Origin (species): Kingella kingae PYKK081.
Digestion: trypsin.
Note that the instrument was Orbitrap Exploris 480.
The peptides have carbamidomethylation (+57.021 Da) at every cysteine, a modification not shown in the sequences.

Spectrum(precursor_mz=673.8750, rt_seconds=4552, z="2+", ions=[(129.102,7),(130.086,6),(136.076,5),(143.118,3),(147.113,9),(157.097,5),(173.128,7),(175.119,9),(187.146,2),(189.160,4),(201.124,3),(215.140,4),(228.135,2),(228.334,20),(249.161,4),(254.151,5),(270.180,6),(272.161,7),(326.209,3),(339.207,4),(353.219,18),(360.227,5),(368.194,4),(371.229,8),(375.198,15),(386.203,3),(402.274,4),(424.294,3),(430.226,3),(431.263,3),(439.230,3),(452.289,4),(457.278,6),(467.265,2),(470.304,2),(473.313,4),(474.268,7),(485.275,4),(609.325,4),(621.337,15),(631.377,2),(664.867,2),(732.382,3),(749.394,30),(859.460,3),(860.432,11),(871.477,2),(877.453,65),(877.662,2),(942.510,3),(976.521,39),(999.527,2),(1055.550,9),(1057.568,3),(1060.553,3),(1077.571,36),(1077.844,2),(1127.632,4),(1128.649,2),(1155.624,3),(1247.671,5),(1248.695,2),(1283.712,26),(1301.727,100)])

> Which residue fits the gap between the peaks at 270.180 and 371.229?
The residue mass of threonine (T) is 101.048, which matches the gap of 101.049.

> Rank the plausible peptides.
1) VGLTVQQFVAER (very strong)

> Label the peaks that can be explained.
175.12 y1 | 375.20 y3 | 474.27 y4 | 621.34 y5 | 749.39 y6 | 877.45 y7 | 439.23 y7(2+) | 976.52 y8 | 1077.57 y9 | 1247.67 y11 | 157.10 b2 | 270.18 b3 | 371.23 b4 | 860.43 y7-17 | 430.23 y7-18(2+) | 353.22 b4-18 | 452.29 b5-18 | 129.10 a2 | 664.87 precursor-18(2+) | 173.13 int. TV-28 | 187.15 int. LT-28 | 201.12 int. TV | 215.14 int. LT | 228.14 int. VQ | 254.15 int. GLT-18 | 272.16 int. GLT

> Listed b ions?
b2, b3 and b4.

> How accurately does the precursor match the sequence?
The theoretical value, m/z 673.8750, yields a relative error of 0.0 ppm.

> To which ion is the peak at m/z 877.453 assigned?
You are looking at y7 at m/z 877.453, which corresponds to the last 7 residues (QQFVAER), charge 1+.

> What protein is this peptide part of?
Lipoprotein (NCTC10529_01511, A0AAX2J5E4), residues 273 to 284.